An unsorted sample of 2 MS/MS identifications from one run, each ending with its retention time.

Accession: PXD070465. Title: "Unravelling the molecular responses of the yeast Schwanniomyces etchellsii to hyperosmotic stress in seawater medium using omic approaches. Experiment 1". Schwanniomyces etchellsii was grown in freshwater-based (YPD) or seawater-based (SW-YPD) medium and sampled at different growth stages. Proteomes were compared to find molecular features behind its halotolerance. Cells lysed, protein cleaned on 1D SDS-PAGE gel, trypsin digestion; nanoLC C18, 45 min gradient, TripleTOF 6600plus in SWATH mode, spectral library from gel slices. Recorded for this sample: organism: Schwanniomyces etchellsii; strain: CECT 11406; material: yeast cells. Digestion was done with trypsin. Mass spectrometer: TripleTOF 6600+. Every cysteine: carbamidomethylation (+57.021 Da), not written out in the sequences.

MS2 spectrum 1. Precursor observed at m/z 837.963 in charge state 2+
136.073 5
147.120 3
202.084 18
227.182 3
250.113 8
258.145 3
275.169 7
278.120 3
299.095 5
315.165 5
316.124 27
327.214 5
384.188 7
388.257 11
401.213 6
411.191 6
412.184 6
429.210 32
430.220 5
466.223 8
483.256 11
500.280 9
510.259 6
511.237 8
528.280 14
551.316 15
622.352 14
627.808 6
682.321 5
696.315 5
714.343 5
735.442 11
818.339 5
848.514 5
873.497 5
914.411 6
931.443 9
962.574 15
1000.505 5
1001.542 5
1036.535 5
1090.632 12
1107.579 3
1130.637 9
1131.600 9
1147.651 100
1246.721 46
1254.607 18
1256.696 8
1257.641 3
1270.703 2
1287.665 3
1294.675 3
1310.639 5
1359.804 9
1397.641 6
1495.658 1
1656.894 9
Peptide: NSNLVGQNIIAYLQK
Confidence: 0.99
Assignments:
1147.65 y10
1246.72 y11
429.21 b4
316.12 b3
202.08 b2
551.32 y4
962.57 y8
528.28 b5
622.35 y5
1090.63 y9
735.44 y6
388.26 y3
500.28 a5
1130.64 y10-NH3
1359.80 y12
275.17 y2
401.21 a4
411.19 b4-H2O
412.18 b4-NH3
510.26 b5-H2O
136.07 Imm-Y
299.10 b3-NH3
315.17 internal SNL
848.51 y7
1036.54 b10-NH3
1287.67 b12
258.15 y2-NH3
1107.58 b11-NH3
Eluted at 31.2 min

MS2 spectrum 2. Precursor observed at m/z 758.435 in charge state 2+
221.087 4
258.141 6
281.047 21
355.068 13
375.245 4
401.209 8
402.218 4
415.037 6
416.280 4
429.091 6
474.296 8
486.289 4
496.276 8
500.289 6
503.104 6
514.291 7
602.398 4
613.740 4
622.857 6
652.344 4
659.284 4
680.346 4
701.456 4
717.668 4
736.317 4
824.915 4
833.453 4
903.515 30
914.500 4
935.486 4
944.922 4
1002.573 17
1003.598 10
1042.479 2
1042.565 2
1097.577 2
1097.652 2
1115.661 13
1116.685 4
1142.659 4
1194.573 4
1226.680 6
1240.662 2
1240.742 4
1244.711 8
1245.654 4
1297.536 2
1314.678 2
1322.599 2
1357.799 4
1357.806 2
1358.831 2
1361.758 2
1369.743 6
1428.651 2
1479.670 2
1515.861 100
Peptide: GTIEIVSDVKVVEK
Confidence: 0.99
Assignments:
1515.86 p
903.52 y8
1002.57 y9
1115.66 y10
401.21 b4
474.30 y4
496.28 b5-H2O
1244.71 y11
514.29 b5
258.14 y2-H2O
622.86 y11++
1226.68 y11-H2O
1369.74 b13
486.29 a5
602.40 y5
701.46 y6
914.50 b9
1357.80 y12
1042.57 b10
1097.65 y10-H2O
Eluted at 19.7 min